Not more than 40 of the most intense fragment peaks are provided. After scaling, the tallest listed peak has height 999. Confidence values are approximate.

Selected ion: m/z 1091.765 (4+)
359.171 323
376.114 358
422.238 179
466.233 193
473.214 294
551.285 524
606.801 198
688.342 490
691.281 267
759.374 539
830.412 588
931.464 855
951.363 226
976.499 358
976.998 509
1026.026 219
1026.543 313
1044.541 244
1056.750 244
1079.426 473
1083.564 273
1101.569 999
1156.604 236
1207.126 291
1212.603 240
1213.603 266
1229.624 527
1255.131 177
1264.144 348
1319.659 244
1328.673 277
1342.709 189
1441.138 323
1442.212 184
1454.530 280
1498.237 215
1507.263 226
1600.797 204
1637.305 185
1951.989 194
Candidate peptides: {"AAPFNNWM[Oxidation]EGAM[Oxidation]EDLQDTFIVHTIEEIQGLTAAHEQFK": "strong, 90%"}
PTMs: oxidation on M8 and oxidation on M12; Elemental formula: C193H287N49O63S2; Intensity explained: 74%; Cleavages seen: 15 of 37; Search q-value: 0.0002; Order not shown by the fragments: A1-E13, D14-Q16, D17-I20, H22-I24, Q36-K38
Fragment annotation:
- y3+, 422.238
- y4+, 551.285
- y5+, 688.342
- y6+, 759.374
- y7+, 830.412
- y8+, 931.464
- y8++, 466.233
- y9+, 1044.541
- y10+, 1101.569
- y11+, 1229.624
- y12+, 1342.709
- y14+, 1600.797
- y17+, 1951.989
- y17++, 976.499
- y18++, 1026.026
- y22++, 1264.144
- y25++, 1442.212
- y9-H2O+, 1026.543
- y10-H2O+, 1083.564
- y11-NH3+, 1212.603
- y11-NH3++, 606.801
- y22-H2O++, 1255.131
- y23-NH3++, 1319.659
- y26-NH3++, 1498.237
- int(PFN), 359.171
- int(PFNN), 473.214
- y17++ 13C, 976.998
- y11-NH3+ 13C, 1213.603

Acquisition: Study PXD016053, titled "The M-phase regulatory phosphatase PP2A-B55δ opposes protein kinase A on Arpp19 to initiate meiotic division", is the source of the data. Taxonomy: Xenopus laevis. Proteins trypsin-digested overnight, desalted on ZipTip C18; nanoLC (50 cm PepMap C18, 98 min gradient) on Q Exactive Plus, full scan 70,000 resolution, HCD Top20 data-dependent MS/MS. The digesting enzyme was trypsin. Instrument for these spectra: Q Exactive Plus.